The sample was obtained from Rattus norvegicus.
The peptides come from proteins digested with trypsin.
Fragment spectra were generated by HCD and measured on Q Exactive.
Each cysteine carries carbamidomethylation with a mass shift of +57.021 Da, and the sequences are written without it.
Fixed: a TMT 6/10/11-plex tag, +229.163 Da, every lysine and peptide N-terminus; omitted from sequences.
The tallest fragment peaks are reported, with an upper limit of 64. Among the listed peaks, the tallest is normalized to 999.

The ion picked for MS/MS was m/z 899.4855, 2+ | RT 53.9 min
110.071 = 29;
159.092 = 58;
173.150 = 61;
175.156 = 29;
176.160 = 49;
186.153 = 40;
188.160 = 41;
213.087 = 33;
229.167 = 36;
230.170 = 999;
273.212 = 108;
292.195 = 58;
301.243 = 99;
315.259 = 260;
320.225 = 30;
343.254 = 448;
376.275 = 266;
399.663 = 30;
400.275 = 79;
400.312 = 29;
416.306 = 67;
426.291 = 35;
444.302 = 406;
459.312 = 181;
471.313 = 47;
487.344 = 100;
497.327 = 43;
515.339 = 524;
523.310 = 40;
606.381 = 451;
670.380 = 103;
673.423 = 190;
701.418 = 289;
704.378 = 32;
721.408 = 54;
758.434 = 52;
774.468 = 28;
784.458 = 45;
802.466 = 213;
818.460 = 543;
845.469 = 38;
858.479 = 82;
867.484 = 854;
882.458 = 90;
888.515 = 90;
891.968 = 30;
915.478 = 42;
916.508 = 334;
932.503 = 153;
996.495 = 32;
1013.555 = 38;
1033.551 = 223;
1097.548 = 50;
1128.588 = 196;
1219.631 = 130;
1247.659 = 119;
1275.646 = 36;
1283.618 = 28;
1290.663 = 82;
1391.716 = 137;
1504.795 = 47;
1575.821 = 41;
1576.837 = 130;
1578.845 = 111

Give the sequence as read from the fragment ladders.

The precursor m/z of 899.4855 at charge 2+ translates to a neutral mass of 1796.956 Da.

Series: y; read from: C-terminus; start: water plus a proton (19.018):
y1 376.275: +357.257 = K(+229.16)
y2 523.310: +147.035 = M(+15.99)
y3 670.380: +147.070 = F
y5 882.458: +212.078 = perhaps D + P (order unknown)
y6 996.495: +114.037 = N
y7 1097.548: +101.053 = T
y8 1283.618: +186.070 = W
Last y ion to MH+: 514.35 = an unread stretch

The b-ion series, read from the N-terminus, with a start of 1.007 (one proton):
b1 343.254: +342.247 = L/I with the terminal +229.16
b2 444.302: +101.048 = T
b3 515.339: +71.037 = A
b4 701.418: +186.079 = W
b5 802.466: +101.048 = T
b6 916.508: +114.042 = N
b7 1013.555: +97.047 = P
b8 1128.588: +115.033 = D
b9 1275.646: +147.058 = F
The whole peptide (MH+ - H2O) lies 504.31 above the last b ion, matching perhaps F + K(+229.16), or K(+229.16) + M(+15.99) (order unknown)

Peptide: LTAWTNPDFM[Oxidation]K | calculated mass: 1796.954 Da. The ladders do not distinguish L from I.

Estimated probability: 99%
Peak labels:
y1	376.275
y2	523.310
y3	670.380
y5	882.458
y6	996.495
y7	1097.548
y8	1283.618
b1	343.254
b2	444.302
b3	515.339
b4	701.418
b5	802.466
b6	916.508
b7	1013.555
b8	1128.588
b9	1275.646
y2-64	459.312
y3-64	606.381
y4-64	721.408
y5-64	818.460
y6-64	932.503
y7-64	1033.551
y8-64	1219.631
y9-64	1290.663
y10-64	1391.716
b2-18	426.291
b3-18	497.327
b5-18	784.458
a1	315.259
a2	416.306
a3	487.344
a4	673.423
a5	774.468
a6	888.515
a9	1247.659
prec-64^2+	867.484
imm(W)	159.092
cleaved tag	230.170